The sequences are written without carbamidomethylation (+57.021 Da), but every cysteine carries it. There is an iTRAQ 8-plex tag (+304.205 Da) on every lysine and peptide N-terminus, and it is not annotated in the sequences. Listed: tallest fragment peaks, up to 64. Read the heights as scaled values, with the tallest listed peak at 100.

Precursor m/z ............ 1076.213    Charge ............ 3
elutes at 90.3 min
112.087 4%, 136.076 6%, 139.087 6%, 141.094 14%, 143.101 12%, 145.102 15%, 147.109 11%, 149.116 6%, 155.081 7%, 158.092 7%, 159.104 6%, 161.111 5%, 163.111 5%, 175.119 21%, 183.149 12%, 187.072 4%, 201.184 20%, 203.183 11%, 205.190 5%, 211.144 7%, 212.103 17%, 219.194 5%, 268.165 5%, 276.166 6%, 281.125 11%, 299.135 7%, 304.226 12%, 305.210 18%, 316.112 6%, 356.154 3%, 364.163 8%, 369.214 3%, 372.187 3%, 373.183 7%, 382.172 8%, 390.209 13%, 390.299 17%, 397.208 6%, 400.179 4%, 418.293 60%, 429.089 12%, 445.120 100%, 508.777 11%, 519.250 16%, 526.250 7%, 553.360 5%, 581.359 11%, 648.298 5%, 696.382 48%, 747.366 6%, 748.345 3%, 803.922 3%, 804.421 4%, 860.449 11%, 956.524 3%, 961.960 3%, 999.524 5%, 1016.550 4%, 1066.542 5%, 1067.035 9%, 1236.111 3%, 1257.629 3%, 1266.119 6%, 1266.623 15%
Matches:
- IYDPGGSTPLGEEVSAAFDRLVEENTR [high, 99%]
Monoisotopic mass: 3225.6097 Da
Bond coverage: 13 of 26
Neutral mass: 3225.617 Da
Peak annotations:
- 112.09: imm. R-NH3
- 136.08: imm. Y
- 158.09: y1-NH3+
- 175.12: y1+
- 212.10: int. PGG
- 268.17: int. PLG
- 276.17: y2+
- 299.14: int. PGGS
- 305.21: cleaved tag
- 316.11: int. GEE
- 369.21: int. TPLG
- 373.18: y3-NH3+
- 390.21: y3+
- 390.30: a1+
- 397.21: int. PLGE
- 400.18: int. PGGST
- 418.29: b1+
- 508.78: y8++
- 519.25: y4+
- 526.25: int. PLGEE
- 553.36: a2+
- 581.36: b2+
- 648.30: y5+
- 696.38: b3+
- 747.37: y6+
- 803.92: y14++
- 804.42: y14++ iso1
- 860.45: y7+
- 999.52: y8-NH3+
- 1016.55: y8+
- 1066.54: y19++
- 1067.04: y19++ iso1
- 1257.63: y24-NH3++
- 1266.12: y24++
- 1266.62: y24++ iso1

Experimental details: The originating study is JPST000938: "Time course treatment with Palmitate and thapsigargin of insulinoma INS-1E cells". In terms of species, the sample is from Rattus rattus. Conditions of this sample: material: INS-1E insulinoma cells; strain: INS-1E. enzyme=trypsin. Spectra were recorded on LTQ Orbitrap Velos using HCD fragmentation.